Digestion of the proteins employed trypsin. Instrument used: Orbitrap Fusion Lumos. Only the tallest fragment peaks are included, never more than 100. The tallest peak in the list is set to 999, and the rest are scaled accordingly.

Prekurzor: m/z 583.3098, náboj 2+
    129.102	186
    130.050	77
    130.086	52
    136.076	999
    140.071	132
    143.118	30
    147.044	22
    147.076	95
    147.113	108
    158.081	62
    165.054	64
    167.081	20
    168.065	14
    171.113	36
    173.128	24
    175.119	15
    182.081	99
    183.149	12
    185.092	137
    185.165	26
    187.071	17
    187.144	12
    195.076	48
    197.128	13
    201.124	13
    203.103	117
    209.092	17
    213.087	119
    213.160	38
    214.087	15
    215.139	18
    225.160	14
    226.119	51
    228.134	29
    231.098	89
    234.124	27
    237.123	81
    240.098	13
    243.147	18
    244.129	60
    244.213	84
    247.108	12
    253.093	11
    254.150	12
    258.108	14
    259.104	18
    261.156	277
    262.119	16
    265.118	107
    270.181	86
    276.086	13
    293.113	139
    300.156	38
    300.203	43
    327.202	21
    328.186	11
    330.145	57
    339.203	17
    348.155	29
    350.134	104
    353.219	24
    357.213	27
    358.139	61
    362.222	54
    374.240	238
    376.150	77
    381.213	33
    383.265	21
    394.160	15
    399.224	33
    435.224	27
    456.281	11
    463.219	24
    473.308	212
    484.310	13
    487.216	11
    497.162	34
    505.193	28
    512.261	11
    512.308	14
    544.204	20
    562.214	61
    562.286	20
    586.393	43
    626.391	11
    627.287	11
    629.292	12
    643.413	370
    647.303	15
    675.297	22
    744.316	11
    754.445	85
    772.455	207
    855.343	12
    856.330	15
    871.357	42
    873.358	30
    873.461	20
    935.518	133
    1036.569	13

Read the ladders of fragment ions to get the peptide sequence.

Precursor record: m/z 583.3098 | charge 2+ | neutral mass 1164.605 Da.

The y-ion series, read from the C-terminus, with a start of 19.018 (water plus a proton):
y1 147.113: +128.095 = K
y2 261.156: +114.043 = N
y3 374.240: +113.084 = L/I
y4 473.308: +99.068 = V
y5 586.393: +113.085 = L/I
y6 643.413: +57.020 = G
y7 772.455: +129.042 = E
y8 935.518: +163.063 = Y
y9 1036.569: +101.051 = T
What is left from the last y ion to MH+: 129.04 = E

b-ion series, N-terminus onward, starting at 1.007 (a proton):
b2 231.098: +230.091 = a gap consistent with E + T, or M + V
b3 394.160: +163.062 = Y

The spectrum matches ETYEGIVLNK, whose calculated mass is 1164.603 Da. The masses do not tell L from I, so that choice is not read from the ladders.

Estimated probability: 99%
Identified fragments: 147.11 [y1]; 261.16 [y2]; 374.24 [y3]; 473.31 [y4]; 586.39 [y5]; 643.41 [y6]; 772.46 [y7]; 935.52 [y8]; 1036.57 [y9]; 231.10 [b2]; 394.16 [b3]; 129.10 [y1-18]; 130.09 [y1-17]; 243.15 [y2-18]; 244.13 [y2-17]; 357.21 [y3-17]; 456.28 [y4-17]; 626.39 [y6-17]; 754.45 [y7-18]; 213.09 [b2-18]; 376.15 [b3-18]; 505.19 [b4-18]; 562.21 [b5-18]; 675.30 [b6-18]; 203.10 [a2]; 143.12 [int(GI-28)]; 171.11 [int(GI)]; 185.17 [int(IV-28)]; 187.07 [int(EG)]; 213.16 [int(IV)]; 228.13 [int(LN)]; 237.12 [int(TY-28)]; 247.11 [int(TY-18)]; 265.12 [int(TY)]; 270.18 [int(GIV)]; 293.11 [int(YE)]; 300.16 [int(EGI)]; 327.20 [int(VLN)]; 350.13 [int(YEG)]; 383.27 [int(GIVL)]; 399.22 [int(EGIV)]; 463.22 [int(YEGI)]; 136.08 [imm. Y]